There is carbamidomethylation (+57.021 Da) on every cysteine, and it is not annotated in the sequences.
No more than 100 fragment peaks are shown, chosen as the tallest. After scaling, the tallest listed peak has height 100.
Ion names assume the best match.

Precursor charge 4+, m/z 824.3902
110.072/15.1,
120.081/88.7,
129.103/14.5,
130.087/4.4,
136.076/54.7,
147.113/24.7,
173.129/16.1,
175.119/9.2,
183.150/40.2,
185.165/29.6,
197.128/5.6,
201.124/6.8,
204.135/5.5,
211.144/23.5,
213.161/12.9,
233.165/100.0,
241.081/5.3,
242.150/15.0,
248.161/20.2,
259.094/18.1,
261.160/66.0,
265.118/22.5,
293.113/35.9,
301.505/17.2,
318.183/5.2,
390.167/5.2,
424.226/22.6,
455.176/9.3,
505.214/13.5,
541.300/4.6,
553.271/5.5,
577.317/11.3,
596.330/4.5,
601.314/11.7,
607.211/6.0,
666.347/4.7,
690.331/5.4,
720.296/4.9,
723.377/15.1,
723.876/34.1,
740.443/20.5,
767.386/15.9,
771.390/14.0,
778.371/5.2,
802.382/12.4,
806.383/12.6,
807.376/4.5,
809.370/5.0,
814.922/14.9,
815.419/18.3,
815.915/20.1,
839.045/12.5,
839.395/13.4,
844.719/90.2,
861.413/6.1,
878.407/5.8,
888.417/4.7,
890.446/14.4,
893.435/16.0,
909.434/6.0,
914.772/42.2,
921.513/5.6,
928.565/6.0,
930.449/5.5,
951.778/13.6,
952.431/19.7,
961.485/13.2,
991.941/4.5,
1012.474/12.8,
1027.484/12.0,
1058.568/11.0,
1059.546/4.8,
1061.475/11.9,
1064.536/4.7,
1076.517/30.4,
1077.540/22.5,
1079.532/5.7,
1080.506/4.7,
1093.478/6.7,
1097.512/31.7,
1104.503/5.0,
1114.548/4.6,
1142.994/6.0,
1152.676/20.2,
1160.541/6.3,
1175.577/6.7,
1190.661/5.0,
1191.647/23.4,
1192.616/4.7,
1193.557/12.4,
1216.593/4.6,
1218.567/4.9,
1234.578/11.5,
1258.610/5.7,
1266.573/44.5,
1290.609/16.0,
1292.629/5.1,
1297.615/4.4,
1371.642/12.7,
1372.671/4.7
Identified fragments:
| m/z | ion |
|---|---|
| 147.11 | y1 |
| 248.16 | y2 |
| 921.51 | y8 |
| 1058.57 | y9 |
| 809.37 | y13²⁺ |
| 991.94 | y16²⁺ |
| 1266.57 | y21²⁺ |
| 844.72 | y21³⁺ |
| 1371.64 | y23²⁺ |
| 914.77 | y23³⁺ |
| 261.16 | b2 |
| 424.23 | b3 |
| 553.27 | b4 |
| 1175.58 | b10 |
| 1061.48 | b17²⁺ |
| 129.10 | y1-H2O |
| 130.09 | y1-NH3 |
| 1292.63 | y11-H2O |
| 1234.58 | y21-CH4SO²⁺ |
| 233.17 | a2 |
| 390.17 | int YEP |
| 110.07 | imm H |
| 120.08 | imm F |
| 136.08 | imm Y |
Putative peptide: FLYEPLPVESHLDHCM(ox)HDHFNAEIVTK, probability 90%
Calculated monoisotopic mass: 3293.5274 Da
Bonds covered: 12 of 26

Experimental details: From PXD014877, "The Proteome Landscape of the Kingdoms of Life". A survey of the proteomes of about 100 taxonomically diverse organisms from all kingdoms of life (bacteria, archaea, protists, fungi, plants, animals), measured with one standardized workflow using a microstructured chromatography column. Eukaryotic digests were split into 8 high-pH reversed-phase fractions, while prokaryotes were measured as single runs. The data are used to compare proteome composition across species and to train peptide property prediction. Conditions of this sample: organism: Gallus gallus; fraction: high-pH fraction 7. The peptides result from digestion with trypsin. Fragmentation by HCD; spectra measured on Q Exactive.